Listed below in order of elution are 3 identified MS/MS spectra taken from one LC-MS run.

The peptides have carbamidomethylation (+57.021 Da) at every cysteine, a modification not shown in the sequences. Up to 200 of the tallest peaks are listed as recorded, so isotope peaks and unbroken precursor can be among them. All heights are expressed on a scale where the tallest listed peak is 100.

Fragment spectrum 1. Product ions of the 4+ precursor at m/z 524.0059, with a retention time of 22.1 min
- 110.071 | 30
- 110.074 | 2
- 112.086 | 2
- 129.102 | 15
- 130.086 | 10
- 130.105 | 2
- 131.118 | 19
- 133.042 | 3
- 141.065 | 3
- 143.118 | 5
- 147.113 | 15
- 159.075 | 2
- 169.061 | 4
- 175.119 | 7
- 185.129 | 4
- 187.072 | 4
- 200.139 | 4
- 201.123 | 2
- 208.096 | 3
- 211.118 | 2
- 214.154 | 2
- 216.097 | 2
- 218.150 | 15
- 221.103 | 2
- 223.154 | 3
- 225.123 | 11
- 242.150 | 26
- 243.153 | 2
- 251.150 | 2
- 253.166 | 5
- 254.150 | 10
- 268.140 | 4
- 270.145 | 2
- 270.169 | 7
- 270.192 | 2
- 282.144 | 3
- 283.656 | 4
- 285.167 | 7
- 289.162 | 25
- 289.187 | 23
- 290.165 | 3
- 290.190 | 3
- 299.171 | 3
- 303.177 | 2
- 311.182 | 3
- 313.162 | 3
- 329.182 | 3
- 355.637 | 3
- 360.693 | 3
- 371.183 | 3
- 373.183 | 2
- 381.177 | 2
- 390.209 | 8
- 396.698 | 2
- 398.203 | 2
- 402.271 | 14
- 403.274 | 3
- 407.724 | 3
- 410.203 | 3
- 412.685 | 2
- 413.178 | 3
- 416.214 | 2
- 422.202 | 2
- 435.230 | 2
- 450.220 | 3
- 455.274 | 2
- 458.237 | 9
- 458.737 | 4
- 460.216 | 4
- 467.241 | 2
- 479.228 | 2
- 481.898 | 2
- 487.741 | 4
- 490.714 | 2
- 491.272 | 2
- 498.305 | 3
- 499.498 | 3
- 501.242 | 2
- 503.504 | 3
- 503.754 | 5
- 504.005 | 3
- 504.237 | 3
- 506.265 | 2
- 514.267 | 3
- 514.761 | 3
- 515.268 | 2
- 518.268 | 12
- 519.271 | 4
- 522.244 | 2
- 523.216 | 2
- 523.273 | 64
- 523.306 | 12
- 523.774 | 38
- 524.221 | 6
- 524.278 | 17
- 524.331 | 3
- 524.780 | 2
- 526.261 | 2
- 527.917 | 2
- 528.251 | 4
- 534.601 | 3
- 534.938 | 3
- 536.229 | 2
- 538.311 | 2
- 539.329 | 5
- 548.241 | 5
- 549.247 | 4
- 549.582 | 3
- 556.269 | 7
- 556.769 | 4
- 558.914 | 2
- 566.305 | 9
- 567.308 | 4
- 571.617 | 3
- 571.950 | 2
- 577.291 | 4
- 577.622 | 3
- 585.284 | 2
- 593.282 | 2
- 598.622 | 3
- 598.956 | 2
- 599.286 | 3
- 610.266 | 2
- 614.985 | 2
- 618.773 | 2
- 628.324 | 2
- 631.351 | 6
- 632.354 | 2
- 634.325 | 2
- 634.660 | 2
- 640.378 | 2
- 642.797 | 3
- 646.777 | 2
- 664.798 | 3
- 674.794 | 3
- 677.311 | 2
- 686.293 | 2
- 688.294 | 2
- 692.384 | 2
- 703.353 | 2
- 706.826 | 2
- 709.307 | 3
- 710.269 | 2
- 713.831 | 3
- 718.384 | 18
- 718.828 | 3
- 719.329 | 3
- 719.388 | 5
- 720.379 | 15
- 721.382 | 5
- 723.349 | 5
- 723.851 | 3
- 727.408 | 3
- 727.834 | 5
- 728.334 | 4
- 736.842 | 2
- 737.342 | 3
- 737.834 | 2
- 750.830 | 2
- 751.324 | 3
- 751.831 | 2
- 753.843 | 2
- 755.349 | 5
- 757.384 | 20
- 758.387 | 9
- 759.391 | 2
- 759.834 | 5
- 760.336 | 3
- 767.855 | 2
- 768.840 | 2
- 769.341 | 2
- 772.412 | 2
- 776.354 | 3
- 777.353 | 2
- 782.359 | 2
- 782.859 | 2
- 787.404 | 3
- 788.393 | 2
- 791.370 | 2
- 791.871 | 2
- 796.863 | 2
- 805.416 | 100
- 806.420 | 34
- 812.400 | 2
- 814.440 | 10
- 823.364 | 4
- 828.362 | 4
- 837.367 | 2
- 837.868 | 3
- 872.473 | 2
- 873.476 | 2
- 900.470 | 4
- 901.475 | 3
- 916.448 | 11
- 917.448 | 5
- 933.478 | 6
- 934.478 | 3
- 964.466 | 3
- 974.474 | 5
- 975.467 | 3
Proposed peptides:
- EGIQRPGPM[Oxidation]HCSSTHIAAK (firm)
Backbone bonds with an ion: 14 of 18 | Source protein: Nuclear pore membrane glycoprotein 210-like (NUP210L, Q5VU65) | Taxon: Homo sapiens
Annotation: 110.071 = immonium H | 112.086 = immonium R-NH3 | 129.102 = y1-H2O | 130.086 = y1-NH3 | 130.105 = y1-H2O M+1 | 133.042 = immonium C(cam) | 147.113 = y1 | 159.075 = a2 | 169.061 = b2-H2O | 187.072 = b2 | 200.139 = y2-H2O | 201.123 = y2-NH3 | 218.150 = y2 | 270.169 = y5++ | 282.144 = b3-H2O | 283.656 = b5-H2O++ | 289.187 = y3 | 290.190 = y3 M+1 | 299.171 = int GIQ | 311.182 = int RPG | 360.693 = b7-H2O++ | 371.183 = y10+++ | 402.271 = y4 | 403.274 = y4 M+1 | 407.724 = y8++ | 410.203 = b4-H2O | 413.178 = int SSTH | 455.274 = int GIQR | 479.228 = y9-NH3++ | 487.741 = y9++ | 536.229 = int PGPM[Oxidation]H | 539.329 = y5 | 556.269 = y10++ | 556.769 = y10++ M+1 | 566.305 = b5-H2O | 567.308 = b5-H2O M+1 | 598.622 = y16+++ | 598.956 = y16+++ M+1 | 599.286 = y16+++ M+2 | 640.378 = y6 | 674.794 = b12-H2O++ | 706.826 = y13++ | 720.379 = b7-H2O | 721.382 = b7-H2O M+1 | 723.349 = y14-CH4SO++ | 723.851 = y14-CH4SO++ M+1 | 727.408 = y7 | 755.349 = y14++ | 768.840 = b14-H2O++ | 769.341 = b14-H2O++ M+1 | 814.440 = y8 | 837.367 = b15-H2O++ | 837.868 = b15-H2O++ M+1 | 964.466 = b9-H2O | 974.474 = y9

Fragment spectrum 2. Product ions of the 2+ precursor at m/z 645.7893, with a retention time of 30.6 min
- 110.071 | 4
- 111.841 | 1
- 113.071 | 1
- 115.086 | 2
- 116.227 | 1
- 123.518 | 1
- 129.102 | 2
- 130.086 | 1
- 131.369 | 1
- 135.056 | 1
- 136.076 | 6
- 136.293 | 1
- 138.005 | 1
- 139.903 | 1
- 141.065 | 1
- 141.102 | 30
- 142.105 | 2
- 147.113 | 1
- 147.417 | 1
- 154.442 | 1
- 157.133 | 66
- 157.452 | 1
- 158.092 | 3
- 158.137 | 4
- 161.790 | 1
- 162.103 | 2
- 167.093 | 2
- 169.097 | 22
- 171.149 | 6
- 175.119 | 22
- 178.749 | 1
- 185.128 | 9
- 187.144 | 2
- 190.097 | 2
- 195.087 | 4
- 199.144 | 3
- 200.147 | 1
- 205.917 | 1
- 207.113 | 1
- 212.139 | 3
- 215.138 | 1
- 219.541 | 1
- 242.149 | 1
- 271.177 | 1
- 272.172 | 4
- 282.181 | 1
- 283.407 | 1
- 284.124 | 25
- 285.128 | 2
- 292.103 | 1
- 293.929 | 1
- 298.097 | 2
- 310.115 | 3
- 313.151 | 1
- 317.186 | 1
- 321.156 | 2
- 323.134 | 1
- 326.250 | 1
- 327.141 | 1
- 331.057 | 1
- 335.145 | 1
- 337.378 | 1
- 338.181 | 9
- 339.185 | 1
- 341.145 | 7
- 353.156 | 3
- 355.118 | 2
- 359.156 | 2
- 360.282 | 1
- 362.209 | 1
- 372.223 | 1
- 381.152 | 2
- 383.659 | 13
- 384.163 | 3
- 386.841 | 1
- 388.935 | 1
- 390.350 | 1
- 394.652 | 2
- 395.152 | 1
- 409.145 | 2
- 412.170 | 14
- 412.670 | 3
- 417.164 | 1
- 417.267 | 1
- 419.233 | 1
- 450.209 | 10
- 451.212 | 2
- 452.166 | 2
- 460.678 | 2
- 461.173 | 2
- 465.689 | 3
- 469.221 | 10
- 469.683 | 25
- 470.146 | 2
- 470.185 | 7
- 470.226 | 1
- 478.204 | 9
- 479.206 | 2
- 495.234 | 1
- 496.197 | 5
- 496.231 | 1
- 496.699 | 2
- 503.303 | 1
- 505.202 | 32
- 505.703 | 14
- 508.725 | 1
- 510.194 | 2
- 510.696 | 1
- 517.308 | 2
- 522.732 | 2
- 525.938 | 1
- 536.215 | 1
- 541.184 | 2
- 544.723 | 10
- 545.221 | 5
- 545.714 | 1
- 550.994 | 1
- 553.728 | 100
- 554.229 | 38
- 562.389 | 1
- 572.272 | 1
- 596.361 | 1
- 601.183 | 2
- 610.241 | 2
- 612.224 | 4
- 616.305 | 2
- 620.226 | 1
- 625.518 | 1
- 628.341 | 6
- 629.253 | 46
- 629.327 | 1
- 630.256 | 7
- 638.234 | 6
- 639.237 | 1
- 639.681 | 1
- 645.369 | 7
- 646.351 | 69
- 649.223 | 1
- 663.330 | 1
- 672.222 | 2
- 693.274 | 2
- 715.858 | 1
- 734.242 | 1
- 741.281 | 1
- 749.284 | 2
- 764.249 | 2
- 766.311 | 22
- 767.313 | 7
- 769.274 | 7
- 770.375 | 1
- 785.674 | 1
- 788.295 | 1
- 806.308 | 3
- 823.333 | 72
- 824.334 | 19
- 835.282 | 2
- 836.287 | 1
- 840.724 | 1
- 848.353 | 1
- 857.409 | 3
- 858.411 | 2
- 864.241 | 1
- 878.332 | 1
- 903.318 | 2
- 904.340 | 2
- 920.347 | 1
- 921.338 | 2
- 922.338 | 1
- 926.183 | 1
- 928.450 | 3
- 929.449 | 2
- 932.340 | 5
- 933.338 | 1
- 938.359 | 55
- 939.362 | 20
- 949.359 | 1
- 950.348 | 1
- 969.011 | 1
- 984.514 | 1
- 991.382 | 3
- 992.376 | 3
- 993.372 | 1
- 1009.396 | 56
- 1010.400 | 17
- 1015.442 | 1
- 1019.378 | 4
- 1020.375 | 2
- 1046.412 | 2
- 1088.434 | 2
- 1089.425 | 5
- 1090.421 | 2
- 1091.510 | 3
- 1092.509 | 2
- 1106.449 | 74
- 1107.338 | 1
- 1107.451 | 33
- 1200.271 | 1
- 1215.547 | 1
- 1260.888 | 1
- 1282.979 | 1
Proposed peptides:
- AIPADGHCMYR (firm)
Backbone bonds with an ion: 9 of 10 | Source protein: OTU domain-containing protein 6A (OTUD6A, Q7L8S5) | Taxon: Homo sapiens
Annotation: 110.071 = immonium H | 136.076 = immonium Y | 141.102 = int PA-CO | 142.105 = int PA-CO M+1 | 157.133 = a2 | 158.092 = y1-NH3 | 158.137 = a2 M+1 | 167.093 = int GH-CO | 169.097 = int PA | 175.119 = y1 | 185.128 = b2 | 195.087 = int GH | 282.181 = b3 | 284.124 = int PAD | 285.128 = int PAD M+1 | 298.097 = int HC | 310.115 = int DGH | 321.156 = y2-NH3 | 338.181 = y2 | 339.185 = y2 M+1 | 341.145 = int PADG | 355.118 = int GHC | 381.152 = int ADGH | 383.659 = y5++ | 384.163 = y5++ M+1 | 412.170 = y6++ | 412.670 = y6++ M+1 | 451.212 = y3-H2O | 460.678 = y7-H2O++ | 461.173 = y7-NH3++ | 469.221 = y3 | 469.683 = y7++ | 470.146 = int DGHC | 470.185 = y7++ M+1 | 478.204 = int PADGH | 479.206 = int PADGH M+1 | 496.197 = y8-H2O++ | 496.699 = y8-H2O++ M+1 | 505.202 = y8++ | 505.703 = y8++ M+1 | 544.723 = y9-H2O++ | 545.221 = y9-H2O++ M+1 | 553.728 = y9++ | 554.229 = y9++ M+1 | 612.224 = y4-NH3 | 629.253 = y4 | 630.256 = y4 M+1 | 638.234 = int PADGHC | 639.237 = int PADGHC M+1 | 749.284 = y5-NH3 | 766.311 = y5 | 767.313 = y5 M+1 | 806.308 = y6-NH3 | 823.333 = y6 | 824.334 = y6 M+1 | 920.347 = y7-H2O | 921.338 = y7-NH3 | 922.338 = y7-NH3 M+1 | 938.359 = y7 | 939.362 = y7 M+1 | 991.382 = y8-H2O | 992.376 = y8-NH3 | 993.372 = y8-NH3 M+1 | 1009.396 = y8 | 1010.400 = y8 M+1 | 1088.434 = y9-H2O | 1089.425 = y9-NH3 | 1090.421 = y9-NH3 M+1 | 1106.449 = y9 | 1107.451 = y9 M+1

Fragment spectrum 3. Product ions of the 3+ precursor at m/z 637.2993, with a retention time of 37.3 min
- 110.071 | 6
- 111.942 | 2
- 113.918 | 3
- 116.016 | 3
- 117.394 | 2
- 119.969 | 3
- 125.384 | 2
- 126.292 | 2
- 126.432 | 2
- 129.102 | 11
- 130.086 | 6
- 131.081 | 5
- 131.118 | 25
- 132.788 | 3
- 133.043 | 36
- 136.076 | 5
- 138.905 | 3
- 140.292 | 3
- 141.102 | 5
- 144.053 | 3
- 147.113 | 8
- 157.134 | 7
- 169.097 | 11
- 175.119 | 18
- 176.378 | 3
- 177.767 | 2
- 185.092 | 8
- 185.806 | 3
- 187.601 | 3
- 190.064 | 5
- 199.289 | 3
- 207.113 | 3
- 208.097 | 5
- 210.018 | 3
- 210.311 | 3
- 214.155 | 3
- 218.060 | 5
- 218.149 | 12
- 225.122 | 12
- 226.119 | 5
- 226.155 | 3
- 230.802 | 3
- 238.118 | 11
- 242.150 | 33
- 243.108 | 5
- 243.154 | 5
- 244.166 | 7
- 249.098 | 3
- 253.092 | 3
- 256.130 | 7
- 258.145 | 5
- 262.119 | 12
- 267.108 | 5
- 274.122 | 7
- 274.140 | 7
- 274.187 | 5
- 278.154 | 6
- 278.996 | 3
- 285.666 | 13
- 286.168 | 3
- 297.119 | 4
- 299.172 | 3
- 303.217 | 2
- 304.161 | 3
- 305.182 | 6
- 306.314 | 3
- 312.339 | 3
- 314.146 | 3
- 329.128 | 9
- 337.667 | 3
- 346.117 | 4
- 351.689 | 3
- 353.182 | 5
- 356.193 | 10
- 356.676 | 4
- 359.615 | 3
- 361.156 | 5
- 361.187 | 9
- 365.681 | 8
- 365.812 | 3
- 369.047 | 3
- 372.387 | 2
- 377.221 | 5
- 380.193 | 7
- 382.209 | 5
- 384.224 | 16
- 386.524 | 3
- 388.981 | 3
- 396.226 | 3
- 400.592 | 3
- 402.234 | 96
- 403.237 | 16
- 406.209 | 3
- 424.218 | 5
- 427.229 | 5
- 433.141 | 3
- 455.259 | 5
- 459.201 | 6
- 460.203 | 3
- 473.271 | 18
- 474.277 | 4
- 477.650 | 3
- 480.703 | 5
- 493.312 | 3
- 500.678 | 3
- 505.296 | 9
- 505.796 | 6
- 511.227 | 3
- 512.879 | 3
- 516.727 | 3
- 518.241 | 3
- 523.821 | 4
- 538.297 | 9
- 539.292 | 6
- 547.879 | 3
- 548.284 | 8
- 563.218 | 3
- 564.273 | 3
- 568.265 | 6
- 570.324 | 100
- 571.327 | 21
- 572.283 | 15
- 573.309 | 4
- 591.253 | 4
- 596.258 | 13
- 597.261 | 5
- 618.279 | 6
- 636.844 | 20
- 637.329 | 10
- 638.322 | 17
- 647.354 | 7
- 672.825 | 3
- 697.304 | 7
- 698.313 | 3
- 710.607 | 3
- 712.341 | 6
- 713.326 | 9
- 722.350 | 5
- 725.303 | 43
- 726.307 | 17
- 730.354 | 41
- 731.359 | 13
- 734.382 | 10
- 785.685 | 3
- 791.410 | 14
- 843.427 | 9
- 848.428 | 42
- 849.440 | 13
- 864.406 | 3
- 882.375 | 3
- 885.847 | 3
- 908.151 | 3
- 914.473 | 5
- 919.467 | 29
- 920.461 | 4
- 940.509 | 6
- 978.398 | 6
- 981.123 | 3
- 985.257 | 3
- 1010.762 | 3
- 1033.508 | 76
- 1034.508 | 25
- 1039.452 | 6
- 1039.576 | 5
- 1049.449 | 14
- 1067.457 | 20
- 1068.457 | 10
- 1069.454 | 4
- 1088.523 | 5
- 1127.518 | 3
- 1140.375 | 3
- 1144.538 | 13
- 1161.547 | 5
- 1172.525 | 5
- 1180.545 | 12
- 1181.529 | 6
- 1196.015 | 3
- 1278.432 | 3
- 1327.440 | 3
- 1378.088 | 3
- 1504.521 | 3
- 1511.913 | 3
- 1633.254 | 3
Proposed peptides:
- GCQLHEPSSALCPAPSAK (firm)
Backbone bonds with an ion: 14 of 17
Annotation: 110.071 = immonium H | 129.102 = y1-H2O | 130.086 = y1-NH3 | 133.043 = immonium C(cam) | 141.102 = int PA-CO | 147.113 = y1 | 169.097 = int PA | 185.092 = int PS | 190.064 = a2 | 214.155 = int QL-CO | 218.060 = b2 | 218.149 = y2 | 238.118 = int APS-H2O | 242.150 = int QL | 243.154 = int QL M+1 | 249.098 = int HE-H2O | 256.130 = int APS | 267.108 = int HE | 274.122 = int LC | 285.666 = y6++ | 286.168 = y6++ M+1 | 305.182 = y3 | 329.128 = int CPA | 346.117 = b3 | 353.182 = int PAPS | 356.676 = y7-H2O++ | 365.681 = y7++ | 380.193 = int LHE | 384.224 = y4-H2O | 402.234 = y4 | 403.237 = y4 M+1 | 424.218 = int PAPSA | 455.259 = y5-H2O | 459.201 = b4 | 460.203 = b4 M+1 | 473.271 = y5 | 474.277 = y5 M+1 | 568.265 = a5 | 570.324 = y6 | 571.327 = y6 M+1 | 596.258 = b5 | 597.261 = b5 M+1 | 697.304 = a6 | 698.313 = a6 M+1 | 712.341 = y7-H2O | 713.326 = y7-NH3 | 725.303 = b6 | 726.307 = b6 M+1 | 730.354 = y7 | 731.359 = y7 M+1 | 914.473 = y9 | 1049.449 = b10-H2O | 1067.457 = b10 | 1068.457 = b10 M+1 | 1069.454 = b10 M+2 | 1180.545 = b11

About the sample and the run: In terms of species, the sample is from Homo sapiens. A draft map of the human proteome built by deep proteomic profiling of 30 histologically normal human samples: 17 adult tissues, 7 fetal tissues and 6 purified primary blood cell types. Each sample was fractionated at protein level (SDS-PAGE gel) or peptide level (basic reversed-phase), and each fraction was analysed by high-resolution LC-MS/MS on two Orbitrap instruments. Experimental condition: clinical group: histologically normal; time: adult; material: testis; extract: basic reversed-phase peptide fractionation; method: basic reversed-phase fractionation, LTQ Orbitrap Elite; fraction: 02. Digestion of the proteins employed trypsin. Fragmentation was done with HCD.